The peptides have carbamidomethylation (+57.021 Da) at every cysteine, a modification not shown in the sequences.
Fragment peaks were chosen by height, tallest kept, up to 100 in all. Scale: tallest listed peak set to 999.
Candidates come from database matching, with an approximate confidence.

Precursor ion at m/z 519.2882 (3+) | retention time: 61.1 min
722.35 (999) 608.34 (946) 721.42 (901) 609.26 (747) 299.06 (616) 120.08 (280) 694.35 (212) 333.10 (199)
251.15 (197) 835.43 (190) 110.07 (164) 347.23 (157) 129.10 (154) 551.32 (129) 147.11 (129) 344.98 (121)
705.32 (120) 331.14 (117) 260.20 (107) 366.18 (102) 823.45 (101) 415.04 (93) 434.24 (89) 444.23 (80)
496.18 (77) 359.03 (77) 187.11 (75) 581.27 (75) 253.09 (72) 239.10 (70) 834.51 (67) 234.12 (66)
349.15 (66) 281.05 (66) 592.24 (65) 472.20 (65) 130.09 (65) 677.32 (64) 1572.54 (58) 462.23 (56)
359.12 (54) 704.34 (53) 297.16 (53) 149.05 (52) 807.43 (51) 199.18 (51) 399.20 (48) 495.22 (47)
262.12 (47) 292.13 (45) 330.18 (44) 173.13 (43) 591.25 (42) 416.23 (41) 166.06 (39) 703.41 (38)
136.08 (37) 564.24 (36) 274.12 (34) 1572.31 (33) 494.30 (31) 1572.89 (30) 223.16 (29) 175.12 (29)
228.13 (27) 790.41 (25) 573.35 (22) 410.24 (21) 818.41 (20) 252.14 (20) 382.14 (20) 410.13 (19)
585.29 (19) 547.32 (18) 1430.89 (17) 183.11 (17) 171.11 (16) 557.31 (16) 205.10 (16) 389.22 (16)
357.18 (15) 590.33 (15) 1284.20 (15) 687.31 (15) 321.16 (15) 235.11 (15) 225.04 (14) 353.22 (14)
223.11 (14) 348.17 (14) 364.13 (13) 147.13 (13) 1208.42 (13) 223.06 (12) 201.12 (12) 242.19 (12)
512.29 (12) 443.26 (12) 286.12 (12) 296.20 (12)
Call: LHDENLLLGGFSLK - firm
PTMs: none
Formula: C71H114N18O21
Theoretical neutral mass: 1554.8406 Da
Explained intensity: 71%
Cleavages seen: 12 of 13
Observed mass: 1554.843 Da
Residues whose order the peaks leave open: L1-H2
Fragment matches: Imm-H at 110.07 | Imm-F at 120.08 | y1-H2O at 129.10 | y1-NH3 at 130.09 | y1 at 147.11 | internal-LG at 171.11 | internal-SL-CO at 173.13 | internal-SL-H2O at 183.11 | internal-SL at 201.12 | internal-GF at 205.10 | a2 at 223.16 | internal-NL at 228.13 | internal-FS at 235.11 | y2-H2O at 242.19 | b2 at 251.15 | internal-HD at 253.09 | y2 at 260.20 | internal-GGF at 262.12 | internal-GFS-H2O at 274.12 | internal-GFS at 292.13 | y3 at 347.23 | b3-H2O at 348.17 | internal-GGFS at 349.15 | internal-ENL at 357.18 | internal-DEN at 359.12 | internal-HDE-H2O at 364.13 | b3 at 366.18 | internal-HDE at 382.14 | internal-DENL at 472.20 | y4 at 494.30 | b4 at 495.22 | internal-HDEN at 496.18 | y5 at 551.32 | a5 at 581.27 | y6-H2O at 590.33 | b5-H2O at 591.25 | b5-NH3 at 592.24 | y6 at 608.34 | b5 at 609.26 | a6 at 694.35 | y7-H2O at 703.41 | b6-H2O at 704.34 | b6-NH3 at 705.32 | y7 at 721.42 | b6 at 722.35 | a7 at 807.43 | b7-NH3 at 818.41 | y8 at 834.51 | b7 at 835.43

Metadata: Taxonomy: Schistosoma mansoni. Experimental condition: material: esophageal fragment; time: adult, 45 days after mouse infection. Proteolysis: trypsin.